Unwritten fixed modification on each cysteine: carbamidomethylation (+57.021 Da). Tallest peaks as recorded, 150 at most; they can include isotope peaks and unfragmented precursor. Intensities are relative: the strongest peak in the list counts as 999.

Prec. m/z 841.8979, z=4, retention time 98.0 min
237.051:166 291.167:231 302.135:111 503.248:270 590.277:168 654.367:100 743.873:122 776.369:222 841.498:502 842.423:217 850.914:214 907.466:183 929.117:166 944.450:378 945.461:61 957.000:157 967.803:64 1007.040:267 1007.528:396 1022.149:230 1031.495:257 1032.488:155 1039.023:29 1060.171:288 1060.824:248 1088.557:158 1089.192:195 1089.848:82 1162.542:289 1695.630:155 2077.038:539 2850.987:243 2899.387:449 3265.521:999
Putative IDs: {"VSDYDGYNQFVVHRSPQPLMSPAWSPDGSK": "fairly confident, 90%"}
PTMs: none | Theoretical neutral mass: 3363.5619 Da | Bonds covered: 13 of 29 | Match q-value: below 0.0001
Peak annotations:
  291.167 y3+
  503.248 y5+
  590.277 y6+
  776.369 y7+
  944.450 y9+
  1031.495 y10+
  1162.542 y11+
  2077.038 y19+
  1039.023 y19++
  1088.557 y20++
  929.117 y25+++
  1060.171 y28+++
  3265.521 y29+
  1089.192 y29+++
  302.135 b3+
  945.461 y9+ isotope

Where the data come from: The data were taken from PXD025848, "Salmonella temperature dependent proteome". Sample from Salmonella enterica subsp. enterica serovar Typhimurium str. 14028S. Proteolysis was carried out with trypsin. Data acquired on Q Exactive.